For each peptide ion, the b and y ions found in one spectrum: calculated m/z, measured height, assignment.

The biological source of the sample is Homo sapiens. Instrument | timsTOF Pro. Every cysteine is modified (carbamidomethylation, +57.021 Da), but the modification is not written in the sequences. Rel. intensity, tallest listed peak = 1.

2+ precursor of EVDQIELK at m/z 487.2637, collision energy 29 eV
260.197;1.000 [y2]
745.409;0.993 [y6]
389.239;0.832 [y3]
630.382;0.803 [y5]
585.288;0.781 [b5]
472.204;0.635 [b4]
844.477;0.584 [y7]
502.324;0.365 [y4]

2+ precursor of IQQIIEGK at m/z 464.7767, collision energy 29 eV
446.261;1.000 [y4]
370.208;0.514 [b3]
483.293;0.492 [b4]
815.462;0.391 [y7]
687.404;0.385 [y6]
333.177;0.380 [y3]
559.345;0.224 [y5]

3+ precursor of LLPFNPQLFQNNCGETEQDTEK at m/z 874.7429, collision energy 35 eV
850.379;1.000 [y7]
598.740;0.881 [y10²⁺]
377.203;0.778 [y3]
620.289;0.761 [y5]
776.813;0.676 [y13²⁺]
1036.443;0.597 [y9]
749.331;0.574 [y6]
655.762;0.460 [y11²⁺]
492.230;0.455 [y4]
923.535;0.449 [b8]
324.228;0.409 [b3]
1198.527;0.369 [y20²⁺]
850.347;0.364 [y14²⁺]
1196.474;0.364 [y10]
1019.445;0.352 [y17²⁺]
810.451;0.324 [b7]
585.340;0.295 [b5]
471.297;0.244 [b4]
1310.516;0.244 [y11]
979.421;0.210 [y8]
1070.603;0.142 [b9]
1198.662;0.142 [b10]

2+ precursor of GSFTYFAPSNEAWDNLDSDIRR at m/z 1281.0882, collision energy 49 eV
444.304;1.000 [y3]
988.517;0.613 [y8]
1489.703;0.570 [y12]
1201.516;0.484 [b11]
646.363;0.441 [y5]
1603.746;0.333 [y13]

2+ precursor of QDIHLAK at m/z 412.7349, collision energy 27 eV
357.177;1.000 [b3]
331.234;0.896 [y3]
468.293;0.815 [y4]
696.404;0.800 [y6]
218.150;0.733 [y2]
581.377;0.585 [y5]
607.320;0.504 [b5]

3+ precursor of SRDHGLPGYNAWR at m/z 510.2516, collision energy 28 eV
766.363;1.000 [y6]
666.332;0.780 [b6]
496.226;0.747 [b4]
432.212;0.673 [y7²⁺]
359.167;0.606 [b3]
546.278;0.593 [y4]
553.248;0.573 [b5]
820.406;0.560 [b8]
277.128;0.480 [b5²⁺]
863.416;0.453 [y7]
432.235;0.447 [y3]
1033.521;0.433 [y9]
983.469;0.413 [b9]
1285.607;0.400 [y11]
709.342;0.387 [y5]
1097.512;0.313 [b10]
763.385;0.227 [b7]

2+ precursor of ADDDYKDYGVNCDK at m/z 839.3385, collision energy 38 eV
823.310;1.000 [b7]
986.374;0.708 [b8]
1142.464;0.686 [b10]
692.303;0.671 [y6]
635.282;0.657 [y5]
580.189;0.635 [b5]
422.170;0.613 [y3]
1256.507;0.613 [b11]
708.284;0.562 [b6]
536.213;0.511 [y4]
855.367;0.489 [y7]
970.393;0.365 [y8]
1098.488;0.350 [y9]
1261.552;0.299 [y10]

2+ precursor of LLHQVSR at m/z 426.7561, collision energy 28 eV
626.337;1.000 [y5]
489.278;0.705 [y4]
361.219;0.578 [y3]
492.293;0.578 [b4]
364.234;0.464 [b3]
739.421;0.410 [y6]

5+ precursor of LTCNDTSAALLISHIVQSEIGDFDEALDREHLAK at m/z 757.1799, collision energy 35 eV
722.365;1.000 [y12²⁺]
1027.515;0.636 [b19²⁺]
855.448;0.504 [b16²⁺]
604.240;0.458 [b5]
648.831;0.428 [y11²⁺]
779.878;0.420 [y13²⁺]
919.477;0.409 [b17²⁺]
808.389;0.405 [y14²⁺]
929.453;0.402 [y16²⁺]
805.914;0.394 [b15²⁺]
981.548;0.375 [y8]
215.139;0.364 [b2]
792.319;0.352 [b7]
868.464;0.352 [y7]
972.969;0.345 [y17²⁺]
934.393;0.337 [b9]
749.372;0.333 [b14²⁺]
1047.478;0.311 [b10]
1181.627;0.284 [y10]
753.437;0.254 [y6]
864.931;0.235 [y15²⁺]
863.356;0.201 [b8]
1443.723;0.201 [y12]
705.287;0.151 [b6]
1086.532;0.133 [y19²⁺]
1255.120;0.106 [y22²⁺]

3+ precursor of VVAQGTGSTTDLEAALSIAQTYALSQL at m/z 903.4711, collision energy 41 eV
700.362;1.000 [b8]
902.458;0.950 [b10]
556.309;0.870 [b6]
923.483;0.780 [y8]
531.314;0.640 [y5]
1194.636;0.610 [y11]
801.410;0.530 [b9]
1401.686;0.480 [b15]
613.330;0.440 [b7]
795.425;0.430 [y7]
1107.604;0.430 [y10]
1017.485;0.320 [b11]
1259.611;0.090 [b13]

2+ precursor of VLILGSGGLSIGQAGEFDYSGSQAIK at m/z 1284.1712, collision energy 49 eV
603.346;1.000 [y6]
1301.601;0.887 [y12]
897.540;0.807 [b10]
1010.624;0.798 [b11]
1244.579;0.742 [y11]
1266.742;0.734 [b14]
1557.718;0.589 [y15]
697.424;0.541 [b8]
690.378;0.508 [y7]
640.403;0.500 [b7]
810.508;0.500 [b9]
439.328;0.419 [b4]
583.381;0.403 [b6]
1372.638;0.331 [y13]